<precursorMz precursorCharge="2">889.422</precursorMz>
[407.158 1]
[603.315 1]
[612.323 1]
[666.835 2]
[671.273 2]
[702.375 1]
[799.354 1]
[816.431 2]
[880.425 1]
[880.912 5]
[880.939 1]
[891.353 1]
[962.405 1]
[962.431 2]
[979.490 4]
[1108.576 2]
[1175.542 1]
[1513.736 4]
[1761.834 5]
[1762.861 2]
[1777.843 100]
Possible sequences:
* TYYENKYNVNNVEK (confidence 90%)
Mods: none
Elemental formula: C79H116N20O27
Monoisotopic mass: 1776.8319 Da
Intensity explained: 90%
Cleavages seen: 6 of 13
Protein match: Uncharacterized protein (D1632_04400, A0A3M7LFU8)
Taxon: Chryseobacterium nematophagum
Measured neutral mass: 1776.829 Da
Fragment annotation: 1777.843 = precursor, 880.912 = precursor-NH3 2+, 1513.736 = y12, 979.490 = y8, 666.835 = y11-H2O 2+, 816.431 = y7, 962.431 = b7, 671.273 = b5, 1175.542 = b9, 603.315 = y5, 880.425 = precursor-H2O 2+, 702.375 = y6, 799.354 = b6

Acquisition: The sample was obtained from Chryseobacterium nematophagum. Conditions of this sample: material: culture supernatant (secreted proteins); genotype: wild type; time: overnight culture; extract: TCA precipitation. The digestion used trypsin. The instrument was timsTOF HT.